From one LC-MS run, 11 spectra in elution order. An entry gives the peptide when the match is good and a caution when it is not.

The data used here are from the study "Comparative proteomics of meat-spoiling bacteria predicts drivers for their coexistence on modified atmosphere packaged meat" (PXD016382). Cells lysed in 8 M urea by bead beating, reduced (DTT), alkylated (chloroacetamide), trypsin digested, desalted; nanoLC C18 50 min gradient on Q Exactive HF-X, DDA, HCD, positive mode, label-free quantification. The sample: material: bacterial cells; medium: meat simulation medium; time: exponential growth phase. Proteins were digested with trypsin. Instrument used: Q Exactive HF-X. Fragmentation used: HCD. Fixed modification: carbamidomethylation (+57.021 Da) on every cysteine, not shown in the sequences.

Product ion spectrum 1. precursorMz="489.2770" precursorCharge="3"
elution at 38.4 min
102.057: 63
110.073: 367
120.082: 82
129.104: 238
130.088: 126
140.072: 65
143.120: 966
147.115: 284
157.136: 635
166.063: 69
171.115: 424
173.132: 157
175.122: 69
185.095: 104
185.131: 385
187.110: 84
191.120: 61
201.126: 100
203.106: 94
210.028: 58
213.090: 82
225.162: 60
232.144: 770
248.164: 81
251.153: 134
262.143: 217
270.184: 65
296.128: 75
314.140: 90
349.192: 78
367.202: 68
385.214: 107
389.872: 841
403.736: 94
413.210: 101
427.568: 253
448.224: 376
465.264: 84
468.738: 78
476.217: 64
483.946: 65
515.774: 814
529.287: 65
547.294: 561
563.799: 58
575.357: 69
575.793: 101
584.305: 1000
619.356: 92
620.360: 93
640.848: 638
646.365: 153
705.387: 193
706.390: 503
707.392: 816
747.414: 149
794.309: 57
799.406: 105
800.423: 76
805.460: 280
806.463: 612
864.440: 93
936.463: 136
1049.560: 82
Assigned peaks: 584.31 is y10++, 389.87 is y10+++, 515.77 is y9++, 232.14 is y2+, 640.85 is y11++, 157.14 is a2+, 185.13 is b2+, 110.07 is immonium H, 427.57 is y11+++, 575.79 is y10-NH3++, 465.26 is y12+++, 296.13 is y5++, 175.12 is y1+, 476.22 is y4+, 102.06 is immonium E
Candidate peptides: {"ALIHGLIRDEDGR as its M+1 isotope": 0.99}
PTMs: none; Molecular formula: C62H105N21O20; Source protein: Valine--tRNA ligase (valS, A0AAW9KDL0); Measured neutral mass: 1464.809 Da (M+1 peak); Residues the ladder does not order: G5-R8, E10-D11

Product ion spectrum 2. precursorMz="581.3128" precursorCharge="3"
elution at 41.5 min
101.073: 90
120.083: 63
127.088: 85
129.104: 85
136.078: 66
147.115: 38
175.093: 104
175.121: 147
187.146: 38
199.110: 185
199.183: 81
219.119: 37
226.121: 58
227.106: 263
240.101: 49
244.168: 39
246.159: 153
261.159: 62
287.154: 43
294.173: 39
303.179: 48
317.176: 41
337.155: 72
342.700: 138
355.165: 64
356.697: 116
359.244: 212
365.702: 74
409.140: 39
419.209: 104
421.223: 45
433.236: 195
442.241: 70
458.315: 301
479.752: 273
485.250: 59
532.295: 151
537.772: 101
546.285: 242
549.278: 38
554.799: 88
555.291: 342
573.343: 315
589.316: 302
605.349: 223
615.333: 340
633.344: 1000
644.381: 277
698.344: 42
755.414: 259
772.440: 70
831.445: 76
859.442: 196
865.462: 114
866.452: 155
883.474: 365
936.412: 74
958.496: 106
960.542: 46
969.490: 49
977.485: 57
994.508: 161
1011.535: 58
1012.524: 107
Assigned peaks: 633.34 is b5+, 883.47 is y8+, 555.29 is y10++, 615.33 is b5-H2O+, 573.34 is y5+, 458.32 is y4+, 644.38 is y6+, 227.11 is internal PE, 755.41 is y7-NH3+, 546.29 is y10-H2O++, 605.35 is a5+, 359.24 is y3+, 859.44 is b7+, 433.24 is y8-H2O++, 199.11 is internal TP, 994.51 is y9-H2O+, 866.45 is y8-NH3+, 246.16 is y2+, 532.30 is b4+, 175.12 is y1+, 356.70 is b6-H2O++, 865.46 is y8-H2O+, 1012.52 is y9+, 419.21 is b3+, 101.07 is immonium Q, 831.45 is a7+, 365.70 is b6++, 772.44 is y7+, 442.24 is y8++, 120.08 is immonium F, 240.10 is internal Q(-17.03)Q, 421.22 is b7-H2O++, 287.15 is b2-NH3+, 317.18 is b5++
Candidate peptides: {"FRDLTPEQ(-17.03)QADVIAR": 0.30, "FRDLTPEQQ(-17.03)ADVIAR": 0.10, "another sequence or form": 0.60}
Measured neutral mass: 1740.917 Da

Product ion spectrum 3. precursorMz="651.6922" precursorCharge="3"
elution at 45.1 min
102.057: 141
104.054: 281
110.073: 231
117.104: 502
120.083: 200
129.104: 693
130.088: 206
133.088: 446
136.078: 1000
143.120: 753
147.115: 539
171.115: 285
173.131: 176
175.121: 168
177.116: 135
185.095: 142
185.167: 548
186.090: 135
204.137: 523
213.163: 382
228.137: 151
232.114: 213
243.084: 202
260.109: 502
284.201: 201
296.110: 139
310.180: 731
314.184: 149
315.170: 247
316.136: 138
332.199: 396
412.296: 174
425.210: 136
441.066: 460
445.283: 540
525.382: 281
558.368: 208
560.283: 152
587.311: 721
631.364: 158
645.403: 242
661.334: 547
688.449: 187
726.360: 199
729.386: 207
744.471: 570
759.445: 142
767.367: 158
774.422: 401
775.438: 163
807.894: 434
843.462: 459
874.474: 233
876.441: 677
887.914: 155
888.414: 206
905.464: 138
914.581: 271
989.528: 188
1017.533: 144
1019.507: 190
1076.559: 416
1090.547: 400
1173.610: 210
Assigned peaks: 136.08 is immonium Y, 129.10 is y1-H2O+, 445.28 is y4+, 147.12 is y1+, 204.14 is y2+, 1090.55 is y10+, 332.20 is y3+, 525.38 is b5+, 315.17 is y3-NH3+, 645.40 is y6+, 874.47 is y8+, 558.37 is y5+, 130.09 is y1-NH3+, 284.20 is internal IGI, 688.45 is b6+, 412.30 is b4+, 314.18 is y3-H2O+, 759.45 is y7+, 102.06 is immonium E
Candidate peptides: {"KIGIIYSSSEDNSIIQGK as its M+1 isotope": 0.99}
PTMs: none; Molecular formula: C85H142N22O30; Source protein: Tryptophan ABC transporter substrate-binding protein (trpX, A0AAW9K018); Measured neutral mass: 1952.055 Da (M+1 peak); Residues the ladder does not order: K1-I4, S9-E10

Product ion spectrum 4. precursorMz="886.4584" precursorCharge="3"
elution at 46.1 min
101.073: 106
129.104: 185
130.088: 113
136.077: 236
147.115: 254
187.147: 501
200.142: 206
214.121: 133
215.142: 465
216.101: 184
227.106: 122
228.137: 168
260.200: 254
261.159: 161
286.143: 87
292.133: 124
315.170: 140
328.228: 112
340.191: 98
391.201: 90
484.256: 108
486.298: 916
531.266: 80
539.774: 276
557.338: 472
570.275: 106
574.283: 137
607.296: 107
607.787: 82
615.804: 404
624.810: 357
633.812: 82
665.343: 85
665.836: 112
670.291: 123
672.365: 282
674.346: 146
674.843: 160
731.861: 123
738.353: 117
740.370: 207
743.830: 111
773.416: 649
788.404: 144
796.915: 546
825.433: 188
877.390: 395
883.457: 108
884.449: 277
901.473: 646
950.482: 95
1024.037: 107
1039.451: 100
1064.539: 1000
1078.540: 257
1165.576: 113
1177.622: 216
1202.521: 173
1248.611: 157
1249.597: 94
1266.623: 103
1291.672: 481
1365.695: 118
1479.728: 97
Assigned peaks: 1064.54 is y9+, 486.30 is y4+, 773.42 is y7+, 901.47 is y8+, 796.92 is b14++, 187.15 is a2+, 1291.67 is y11+, 557.34 is y5+, 215.14 is b2+, 624.81 is b11-H2O++, 672.37 is y6+, 884.45 is y8-NH3+, 539.77 is b9++, 1078.54 is b9+, 260.20 is y2+, 147.12 is y1+, 136.08 is immonium Y, 1177.62 is y10+, 740.37 is b13++, 200.14 is internal NL-CO, 129.10 is y1-H2O+, 216.10 is internal QS, 228.14 is internal NL, 674.84 is b12-NH3++, 1248.61 is b11-H2O+, 674.35 is b12-H2O++, 788.40 is b14-NH3++, 315.17 is internal TVN, 574.28 is b10-H2O++, 214.12 is internal VN, 292.13 is internal YQ, 731.86 is b13-NH3++, 227.11 is internal PE, 1365.70 is b12+, 130.09 is y1-NH3+, 1165.58 is b10+, 328.23 is b3+, 883.46 is y8-H2O+, 101.07 is immonium Q, 1266.62 is b11+, 340.19 is internal PEL, 1479.73 is b13+, 950.48 is b8+, 1249.60 is b11-NH3+, 391.20 is internal NLY, 633.81 is b11++, 531.27 is b9-NH3++
Candidate peptides: {"TLLQEHNNQSTVNLYQTDAPELK as its M+1 isotope": 0.99}
PTMs: none; Molecular formula: C114H182N32O41; Source protein: LTA synthase family protein (RAK27_07395, A0AAW9K457); Measured neutral mass: 2656.353 Da (M+1 peak); Residues the ladder does not order: T1-L2, Q4-N8, P20-E21

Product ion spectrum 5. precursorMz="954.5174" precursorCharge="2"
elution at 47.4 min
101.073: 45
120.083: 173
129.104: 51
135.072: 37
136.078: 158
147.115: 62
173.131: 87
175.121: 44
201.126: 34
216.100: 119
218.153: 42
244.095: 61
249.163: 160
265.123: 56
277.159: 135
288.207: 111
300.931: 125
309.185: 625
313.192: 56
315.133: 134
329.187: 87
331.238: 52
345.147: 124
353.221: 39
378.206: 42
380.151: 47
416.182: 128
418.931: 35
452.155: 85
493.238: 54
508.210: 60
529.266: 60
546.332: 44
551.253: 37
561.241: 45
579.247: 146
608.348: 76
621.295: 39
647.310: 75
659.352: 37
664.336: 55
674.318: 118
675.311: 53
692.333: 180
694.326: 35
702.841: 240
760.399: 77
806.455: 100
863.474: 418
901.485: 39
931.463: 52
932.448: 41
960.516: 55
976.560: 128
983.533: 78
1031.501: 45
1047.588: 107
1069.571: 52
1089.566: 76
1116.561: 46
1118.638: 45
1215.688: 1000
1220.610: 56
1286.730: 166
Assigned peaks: 1215.69 is y12+, 863.47 is y8+, 692.33 is b6+, 1286.73 is y13+, 249.16 is a2+, 136.08 is immonium Y, 277.16 is b2+, 315.13 is internal DQA, 976.56 is y9+, 416.18 is internal TDQA, 345.15 is internal TDQ, 216.10 is internal SQ, 674.32 is b6-H2O+, 1047.59 is y10+, 806.46 is y7+, 608.35 is y12++, 147.12 is y1+, 244.10 is internal DQ, 508.21 is internal YTDQ, 265.12 is internal YT, 313.19 is internal QAI, 664.34 is a6+, 493.24 is b4+, 675.31 is b6-NH3+, 931.46 is b9+, 331.24 is y3+, 129.10 is y1-H2O+, 380.15 is internal YTD, 1118.64 is y11+, 101.07 is immonium Q, 546.33 is y5+, 378.21 is b3+, 353.22 is internal PAAI, 621.30 is b5+
Candidate peptides: {"IYTDQAPAAIGPYSQAIK as its M+1 isotope": 0.98}
PTMs: none; Molecular formula: C87H135N21O27; Source protein: RidA family protein (RAK27_03650, A0AAW9JT25); Measured neutral mass: 1907.020 Da (M+1 peak); Residues the ladder does not order: I1-Y2, P12-Y13, S14-Q15, A16-I17

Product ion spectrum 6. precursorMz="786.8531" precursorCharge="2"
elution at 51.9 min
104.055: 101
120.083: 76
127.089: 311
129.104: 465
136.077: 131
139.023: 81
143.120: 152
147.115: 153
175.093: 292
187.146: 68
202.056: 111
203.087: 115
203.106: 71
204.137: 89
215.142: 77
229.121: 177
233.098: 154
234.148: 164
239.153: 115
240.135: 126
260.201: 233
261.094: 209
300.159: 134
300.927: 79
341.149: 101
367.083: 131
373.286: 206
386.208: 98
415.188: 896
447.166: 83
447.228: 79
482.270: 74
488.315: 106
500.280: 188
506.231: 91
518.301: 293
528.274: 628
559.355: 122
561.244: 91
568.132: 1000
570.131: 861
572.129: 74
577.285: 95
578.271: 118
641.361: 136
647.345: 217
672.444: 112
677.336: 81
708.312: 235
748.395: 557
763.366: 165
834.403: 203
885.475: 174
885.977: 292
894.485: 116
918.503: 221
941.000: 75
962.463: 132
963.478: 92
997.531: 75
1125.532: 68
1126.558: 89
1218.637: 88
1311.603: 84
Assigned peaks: 261.09 is b2+, 834.40 is y7+, 763.37 is y6+, 233.10 is a2+, 962.46 is y8+, 136.08 is immonium Y, 104.06 is immonium M, 577.29 is y5+, 1311.60 is y11+, 1125.53 is y9+
Candidate peptides: {"MEADYQAWMEAAR as its M+1 isotope": 0.90}
PTMs: none; Molecular formula: C67H98N18O22S2; Source protein: M15 family metallopeptidase (RAK27_00980, A0AAW9JXZ7); Measured neutral mass: 1571.692 Da (M+1 peak); Residues the ladder does not order: M1-E2, A3-D4, M9-R13

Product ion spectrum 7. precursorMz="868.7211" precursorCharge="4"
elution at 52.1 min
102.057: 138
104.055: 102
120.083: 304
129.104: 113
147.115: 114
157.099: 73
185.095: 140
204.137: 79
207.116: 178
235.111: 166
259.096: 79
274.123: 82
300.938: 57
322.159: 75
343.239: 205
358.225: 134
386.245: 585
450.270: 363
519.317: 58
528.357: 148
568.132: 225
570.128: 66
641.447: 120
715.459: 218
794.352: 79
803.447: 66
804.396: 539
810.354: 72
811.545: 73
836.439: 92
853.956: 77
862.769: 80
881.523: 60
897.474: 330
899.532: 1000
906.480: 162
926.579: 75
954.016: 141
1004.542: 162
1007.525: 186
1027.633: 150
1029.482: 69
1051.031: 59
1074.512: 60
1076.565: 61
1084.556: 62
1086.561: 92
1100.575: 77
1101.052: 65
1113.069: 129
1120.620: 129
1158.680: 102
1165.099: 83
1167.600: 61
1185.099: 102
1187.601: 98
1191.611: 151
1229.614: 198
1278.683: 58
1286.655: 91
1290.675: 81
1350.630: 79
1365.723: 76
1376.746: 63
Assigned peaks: 899.53 is y9+, 450.27 is y9++, 343.24 is y3-H2O+, 1229.61 is b22++, 1007.53 is b18++, 102.06 is immonium E, 358.23 is y7++, 147.12 is y1+, 129.10 is a2+, 1187.60 is b11+, 1165.10 is b21++, 1100.58 is b20++, 157.10 is b2+, 1076.57 is y20-H2O++, 1074.51 is b10+, 881.52 is y9-H2O+, 1051.03 is b19++, 519.32 is y5+
Candidate peptides: {"VGDTIKEDDTLLEVQNDKSVEEIPSPVTGTIK as its M+2 isotope": 0.90}
PTMs: none; Molecular formula: C149H249N37O57; Source protein: Dihydrolipoamide acetyltransferase component of pyruvate dehydrogenase complex (RAK27_16750, A0AAW9K7Y3); Measured neutral mass: 3470.855 Da (M+2 peak); Residues the ladder does not order: V1-G2, D3-T10, L12-K18, P24-S25, P26-V27, T28-I31

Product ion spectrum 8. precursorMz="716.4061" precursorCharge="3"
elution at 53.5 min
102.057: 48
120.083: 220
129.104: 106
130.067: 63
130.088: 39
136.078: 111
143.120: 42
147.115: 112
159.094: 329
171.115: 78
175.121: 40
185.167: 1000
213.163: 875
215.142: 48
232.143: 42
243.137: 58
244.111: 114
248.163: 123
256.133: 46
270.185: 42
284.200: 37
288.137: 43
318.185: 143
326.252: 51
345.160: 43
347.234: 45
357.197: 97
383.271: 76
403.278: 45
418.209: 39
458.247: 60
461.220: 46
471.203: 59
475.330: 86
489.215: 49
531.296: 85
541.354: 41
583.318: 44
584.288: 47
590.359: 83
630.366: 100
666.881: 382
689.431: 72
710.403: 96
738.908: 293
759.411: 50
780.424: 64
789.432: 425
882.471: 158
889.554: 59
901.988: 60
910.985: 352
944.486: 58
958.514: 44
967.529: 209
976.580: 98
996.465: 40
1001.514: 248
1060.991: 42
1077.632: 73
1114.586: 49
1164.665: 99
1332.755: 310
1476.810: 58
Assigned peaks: 185.17 is a2+, 213.16 is b2+, 789.43 is y16++, 666.88 is y13++, 910.99 is y18++, 159.09 is immonium W, 1332.76 is y13+, 738.91 is y15++, 967.53 is y19++, 882.47 is y17++, 248.16 is y2+, 244.11 is internal GW, 147.12 is y1+, 129.10 is y1-H2O+, 1164.67 is y11+, 976.58 is y9+, 357.20 is internal IGW, 710.40 is y14++, 475.33 is y4+, 590.36 is y5+, 171.12 is internal IG, 383.27 is b4+, 1077.63 is y10+, 689.43 is y6+, 780.42 is y16-H2O++, 458.25 is internal IGWT, 901.99 is y18-H2O++, 889.55 is y8+, 1476.81 is y15+, 326.25 is b3+, 256.13 is internal SPA, 347.23 is y3+, 958.51 is y19-H2O++, 288.14 is internal WT, 345.16 is internal GWT, 270.19 is internal VIG, 143.12 is internal IG-CO, 130.09 is y1-NH3+
Candidate peptides: {"LVIGWTGSPASTSSLVDKVTK as its M+1 isotope": 0.99}
PTMs: none; Molecular formula: C96H160N24O31; Source protein: phosphomevalonate kinase (RAK27_09905, A0AAW9K455); Measured neutral mass: 2146.196 Da (M+1 peak); Residues the ladder does not order: L1-V2, P9-A10, S14-L15

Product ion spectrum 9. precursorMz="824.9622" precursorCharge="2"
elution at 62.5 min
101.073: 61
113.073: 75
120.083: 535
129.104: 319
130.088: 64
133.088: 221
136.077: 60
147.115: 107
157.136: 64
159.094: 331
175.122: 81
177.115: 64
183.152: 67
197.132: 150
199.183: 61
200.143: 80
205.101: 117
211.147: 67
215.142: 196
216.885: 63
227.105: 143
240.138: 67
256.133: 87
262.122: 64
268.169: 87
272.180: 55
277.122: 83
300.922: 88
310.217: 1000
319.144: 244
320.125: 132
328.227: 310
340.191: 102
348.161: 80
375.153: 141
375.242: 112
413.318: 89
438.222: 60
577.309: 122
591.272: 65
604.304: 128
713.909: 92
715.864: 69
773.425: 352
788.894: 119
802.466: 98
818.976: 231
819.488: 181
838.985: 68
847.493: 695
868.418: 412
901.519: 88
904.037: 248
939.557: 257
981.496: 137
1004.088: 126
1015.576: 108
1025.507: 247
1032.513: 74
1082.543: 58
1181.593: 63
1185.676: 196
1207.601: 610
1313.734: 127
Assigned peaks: 310.22 is b3-H2O+, 1207.60 is y10+, 868.42 is y7+, 129.10 is y1-H2O+, 328.23 is b3+, 215.14 is b2+, 197.13 is b2-H2O+, 981.50 is y8+, 604.30 is y10++, 147.12 is y1+, 340.19 is internal LPE, 268.17 is internal LPG, 130.09 is y1-NH3+, 136.08 is immonium Y
Candidate peptides: {"LTLLPELPGCYIMK as its M+1 isotope": 0.90}
PTMs: only the fixed ones; Molecular formula: C76H126N16O20S2; Source protein: UvrABC system protein C (uvrC, A0AAW9JQI7); Measured neutral mass: 1647.910 Da (M+1 peak); Residues the ladder does not order: L1-T2, P5-E6, P8-M13

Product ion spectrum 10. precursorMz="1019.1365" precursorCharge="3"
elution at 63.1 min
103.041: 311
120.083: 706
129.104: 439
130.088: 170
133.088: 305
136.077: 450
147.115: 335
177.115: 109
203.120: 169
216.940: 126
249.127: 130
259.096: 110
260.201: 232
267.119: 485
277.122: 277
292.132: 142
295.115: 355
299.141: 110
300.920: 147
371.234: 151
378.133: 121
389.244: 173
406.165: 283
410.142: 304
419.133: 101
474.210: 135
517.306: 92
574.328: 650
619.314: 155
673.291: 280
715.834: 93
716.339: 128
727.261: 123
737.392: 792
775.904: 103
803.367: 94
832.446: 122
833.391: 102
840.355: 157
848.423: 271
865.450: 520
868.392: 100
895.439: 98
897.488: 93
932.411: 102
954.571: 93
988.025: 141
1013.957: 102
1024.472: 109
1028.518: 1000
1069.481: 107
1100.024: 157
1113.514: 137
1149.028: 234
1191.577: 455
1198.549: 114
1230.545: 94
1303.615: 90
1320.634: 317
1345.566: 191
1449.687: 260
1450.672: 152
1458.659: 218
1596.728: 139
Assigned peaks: 1028.52 is y8+, 737.39 is y6+, 120.08 is immonium F, 574.33 is y5+, 865.45 is y7+, 267.12 is a2+, 1191.58 is y9+, 136.08 is immonium Y, 129.10 is y1-H2O+, 295.12 is b2+, 147.12 is y1+, 1320.63 is y10+, 410.14 is b3+, 406.17 is internal FEE, 673.29 is b11++, 277.12 is internal FE, 848.42 is y7-NH3+, 1449.69 is y11+, 260.20 is y2+, 1458.66 is b12+, 1345.57 is b11+, 389.24 is y3+, 130.09 is y1-NH3+, 840.36 is b7+, 371.23 is y3-H2O+, 292.13 is internal YQ, 1596.73 is y12+, 249.13 is internal FE-CO, 716.34 is y11-H2O++, 727.26 is b6+, 378.13 is internal FDD, 259.10 is internal EE, 1013.96 is b16++, 932.41 is b15++, 803.37 is b13++, 1230.55 is b10+, 517.31 is y4+, 1303.62 is y10-NH3+
Candidate peptides: {"M(+15.99)FDSTELKFDDIFEEYYQYGQELK as its M+1 isotope": 0.99}
PTMs: oxidation on M1; Molecular formula: C140H196N28O47S; Source protein: Adenylosuccinate synthetase (purA, A0AAW9K7M9); Measured neutral mass: 3054.388 Da (M+1 peak); Residues the ladder does not order: M1-F2, S4-E6, K8-D10

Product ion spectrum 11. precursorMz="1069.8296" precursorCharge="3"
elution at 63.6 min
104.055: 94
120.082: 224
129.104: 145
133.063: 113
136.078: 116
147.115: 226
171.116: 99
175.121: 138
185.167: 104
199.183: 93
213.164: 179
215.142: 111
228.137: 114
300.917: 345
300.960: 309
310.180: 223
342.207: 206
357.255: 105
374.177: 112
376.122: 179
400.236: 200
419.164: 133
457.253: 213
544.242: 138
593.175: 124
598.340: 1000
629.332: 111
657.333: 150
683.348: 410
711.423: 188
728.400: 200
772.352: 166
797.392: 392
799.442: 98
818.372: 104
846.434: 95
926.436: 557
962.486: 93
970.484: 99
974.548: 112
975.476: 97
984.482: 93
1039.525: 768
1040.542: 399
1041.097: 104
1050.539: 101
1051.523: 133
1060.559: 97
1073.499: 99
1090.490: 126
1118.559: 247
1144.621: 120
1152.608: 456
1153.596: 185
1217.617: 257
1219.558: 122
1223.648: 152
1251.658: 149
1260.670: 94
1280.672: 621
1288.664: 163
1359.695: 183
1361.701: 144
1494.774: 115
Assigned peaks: 1039.53 is y8+, 1280.67 is y11+, 926.44 is y7+, 1152.61 is y9+, 683.35 is y5+, 797.39 is y6+, 147.12 is y1+, 120.08 is immonium F, 310.18 is y2+, 457.25 is y3+, 772.35 is b7+, 1223.65 is y10+, 657.33 is b6+, 129.10 is y1-H2O+, 544.24 is b5+, 1090.49 is b10+, 136.08 is immonium Y, 1494.77 is y13+, 228.14 is b2+, 374.18 is internal PEF, 629.33 is a6+, 104.06 is immonium M
Candidate peptides: {"INSNDLDGNFEGCM(+15.99)EDVGAIIENPEFYK as its M+1 isotope": 0.90}
PTMs: oxidation on M14; Molecular formula: C137H204N34O51S2; Source protein: ABC transporter ATP-binding protein (RAK27_10390, A0AAW9K749); Measured neutral mass: 3206.467 Da (M+1 peak); Residues the ladder does not order: I1-N2, S3-D5, G8-F10, E11-E15, D16-V17, P24-E25